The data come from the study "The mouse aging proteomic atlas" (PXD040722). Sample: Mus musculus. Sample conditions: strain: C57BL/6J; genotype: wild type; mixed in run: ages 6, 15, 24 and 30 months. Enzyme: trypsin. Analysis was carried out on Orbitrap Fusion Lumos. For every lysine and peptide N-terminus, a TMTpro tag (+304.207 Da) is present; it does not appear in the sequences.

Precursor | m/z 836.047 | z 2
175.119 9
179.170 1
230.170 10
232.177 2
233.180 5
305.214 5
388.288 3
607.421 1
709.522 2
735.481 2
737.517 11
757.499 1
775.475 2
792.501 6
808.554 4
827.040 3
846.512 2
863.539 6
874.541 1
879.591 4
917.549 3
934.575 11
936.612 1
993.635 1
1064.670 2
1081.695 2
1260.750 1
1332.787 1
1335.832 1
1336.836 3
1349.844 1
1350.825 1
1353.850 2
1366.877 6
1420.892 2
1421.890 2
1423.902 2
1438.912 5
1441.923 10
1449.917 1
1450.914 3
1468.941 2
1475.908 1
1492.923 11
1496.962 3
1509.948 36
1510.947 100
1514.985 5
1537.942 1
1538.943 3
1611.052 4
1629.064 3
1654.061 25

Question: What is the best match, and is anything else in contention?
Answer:
  KAAGGAKR | 99%

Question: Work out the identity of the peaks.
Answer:
175.119: y1
305.214: intact tag
607.421: y2
709.522: a1
735.481: y4
737.517: b1
775.475: y5-NH3
792.501: y5
808.554: b2
827.040: parent-H2O²⁺
846.512: y6-NH3
863.539: y6
879.591: b3
917.549: y7-NH3
934.575: y7
936.612: b4
993.635: b5
1064.670: b6
1496.962: b7

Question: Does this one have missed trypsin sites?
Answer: Missed cleavage count: 2; located after K1 and K7.